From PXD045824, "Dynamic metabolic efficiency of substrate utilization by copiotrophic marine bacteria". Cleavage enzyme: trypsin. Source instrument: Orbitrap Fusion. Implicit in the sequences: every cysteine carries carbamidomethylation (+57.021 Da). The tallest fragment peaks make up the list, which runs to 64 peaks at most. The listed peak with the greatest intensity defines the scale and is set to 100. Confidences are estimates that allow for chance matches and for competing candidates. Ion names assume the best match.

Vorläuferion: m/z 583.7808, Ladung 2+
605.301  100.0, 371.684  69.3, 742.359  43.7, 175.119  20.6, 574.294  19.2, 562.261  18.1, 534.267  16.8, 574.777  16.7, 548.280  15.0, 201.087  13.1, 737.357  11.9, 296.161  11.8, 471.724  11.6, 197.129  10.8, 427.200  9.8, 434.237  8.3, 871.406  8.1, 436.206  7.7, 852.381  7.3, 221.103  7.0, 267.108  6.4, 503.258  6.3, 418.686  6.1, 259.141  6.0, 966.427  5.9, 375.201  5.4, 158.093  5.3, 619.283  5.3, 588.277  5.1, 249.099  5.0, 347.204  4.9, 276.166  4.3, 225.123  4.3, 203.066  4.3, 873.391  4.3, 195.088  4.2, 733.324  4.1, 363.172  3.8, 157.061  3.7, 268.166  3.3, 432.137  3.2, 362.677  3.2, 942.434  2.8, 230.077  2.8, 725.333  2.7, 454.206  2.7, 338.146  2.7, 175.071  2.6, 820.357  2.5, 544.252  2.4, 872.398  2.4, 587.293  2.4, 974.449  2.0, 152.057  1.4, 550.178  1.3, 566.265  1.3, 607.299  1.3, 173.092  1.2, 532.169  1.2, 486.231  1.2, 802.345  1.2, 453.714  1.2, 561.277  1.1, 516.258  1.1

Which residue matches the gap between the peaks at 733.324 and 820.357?
Subtraction gives 87.033, which matches the residue mass of serine (S) (87.032).

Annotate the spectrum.
158.093 y1-NH3 | 173.092 internal AT | 175.119 y1 | 195.088 internal HG | 197.129 a2 | 201.087 internal AE | 225.123 b2 | 249.099 internal EH-H2O | 259.141 y2-NH3 | 267.108 internal EH | 268.166 a3 | 276.166 y2 | 296.161 b3 | 338.146 internal AEH | 347.204 y3 | 362.677 y7-H2O++ | 363.172 y7-NH3++ | 371.684 y7++ | 427.200 y8-H2O++ | 434.237 y4 | 436.206 y8++ | 471.724 y9++ | 534.267 a5 | 544.252 b5-H2O | 548.280 y5 | 562.261 b5 | 574.777 p-H2O++ | 587.293 y6-H2O | 588.277 y6-NH3 | 605.301 y6 | 619.283 b6 | 725.333 y7-NH3 | 733.324 b7 | 742.359 y7 | 802.345 b8-H2O | 820.357 b8 | 871.406 y8 | 873.391 b9-H2O | 942.434 y9

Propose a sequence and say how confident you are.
{"[-17.0265]-QIAEHGNSATR": "99%"}
Probably co-isolated: SDNDYAQAER, 2+, precursor 584.75. Ions: 203.066 b2 | 375.201 y3 | 432.137 b4 | 503.258 y4 | 574.294 y5 | 737.357 y6 | 852.381 y7 | 966.427 y8